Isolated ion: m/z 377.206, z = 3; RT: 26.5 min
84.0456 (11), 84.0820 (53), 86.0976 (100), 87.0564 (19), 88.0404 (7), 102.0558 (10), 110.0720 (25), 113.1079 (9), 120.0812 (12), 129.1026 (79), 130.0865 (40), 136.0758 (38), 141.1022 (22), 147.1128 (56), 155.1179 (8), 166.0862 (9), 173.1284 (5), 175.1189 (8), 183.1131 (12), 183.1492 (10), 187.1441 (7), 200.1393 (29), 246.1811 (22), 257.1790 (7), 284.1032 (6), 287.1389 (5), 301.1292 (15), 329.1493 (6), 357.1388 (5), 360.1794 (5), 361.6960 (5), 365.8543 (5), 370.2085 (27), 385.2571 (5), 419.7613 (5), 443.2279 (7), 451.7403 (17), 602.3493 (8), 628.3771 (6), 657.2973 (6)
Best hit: NLYHENIVK, 0.99
Modifications: none | Chemical formula: C51H80N14O15 | Share of listed intensity explained: 78% | From protein: Tyrosine-protein kinase JAK1 (JAK1, P23458) | Residues: 931-939 | Protein's organism: Homo sapiens | Order taken from the database: N1-L2, N6-I7
Matched peaks:
ion	m/z
imm. L/I	86.0976
y1-H2O	129.1026
y1	147.1128
imm. K-NH3	84.0820
y1-NH3	130.0865
imm. Y	136.0758
a2	200.1393
y6++	370.2085
imm. H	110.0720
y2	246.1811
a1	87.0564
y7++	451.7403
YH internal	301.1292
imm. E-H2O	84.0456
imm. E	102.0558
y5	602.3493
y7-NH3++	443.2279
b5++	329.1493
b5	657.2973
y6-NH3++	361.6960

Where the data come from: Sample source (organism): Homo sapiens. HepG2 cells transfected with Flag/SBP-PHF2; anti-Flag or streptavidin affinity pull-down; SDS-PAGE, in-gel reduction, alkylation and trypsin digestion; nanoLC (Easy nLC-1000) Q Exactive, data-dependent top-20 MS/MS, 70 min gradient. The sample: strain: HepG2; material: cells; genotype: overexpression of Flag/SBP-tagged PHF2; extract: anti-Flag affinity pull-down; treatment: bait: Flag/SBP-PHF2. The peptides result from digestion with trypsin. Data were collected with HCD fragmentation on Q Exactive.